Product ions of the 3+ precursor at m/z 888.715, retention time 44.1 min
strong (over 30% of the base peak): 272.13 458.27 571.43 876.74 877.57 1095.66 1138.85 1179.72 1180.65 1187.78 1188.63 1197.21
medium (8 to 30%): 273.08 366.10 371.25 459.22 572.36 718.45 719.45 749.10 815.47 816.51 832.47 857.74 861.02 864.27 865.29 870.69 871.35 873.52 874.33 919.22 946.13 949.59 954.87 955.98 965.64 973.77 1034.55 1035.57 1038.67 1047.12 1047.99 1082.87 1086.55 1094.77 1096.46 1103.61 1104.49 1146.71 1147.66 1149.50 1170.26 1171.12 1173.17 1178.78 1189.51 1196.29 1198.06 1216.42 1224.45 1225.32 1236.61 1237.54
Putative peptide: TNSGDQDDKYDSTSDDSNFLSVPR with an M+1 precursor (50%); alternatively TN[+0.9840]SGDQDDKYDSTSDDSNFLSVPR (30%); alternatively TNSGDQ[+0.9840]DDKYDSTSDDSNFLSVPR (5%); alternatively something else (15%)
Protein: Isthmin-1 (Ism1, A2ATD1) | Organism: Mus musculus | Neutral mass: 2663.123 Da (M+1 peak)
Assigned peaks (top candidate):
y2+: 272.13
y3+: 371.25
y4+: 458.27
y4+ M+1: 459.22
y5+: 571.43
y5+ M+1: 572.36
y6+: 718.45
y6+ M+1: 719.45
b15++ or y7-NH3+: 815.47
y7+: 832.47
y17++ or b18++: 973.77
y9+: 1034.55
b19++: 1047.12
b20++: 1103.61
y10+: 1149.50
b22-H2O++: 1187.78
y22++: 1224.45
y11+: 1236.61
y11+ M+1: 1237.54

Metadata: The analysed material came from Mus musculus. Purity check of recombinant His-tagged mouse ISM1 (isthmin 1) protein by LC-MS, counting spectra and unique peptides. A single run of the purified protein. The sample: material: purified recombinant protein (ISM1-His); genotype: recombinant His-tagged Ism1; method: LC-MS, 6220 time-of-flight. The peptides come from proteins digested with trypsin. Fragmentation | CID. Fragments were measured at unit resolution, so match them within 0.5 m/z.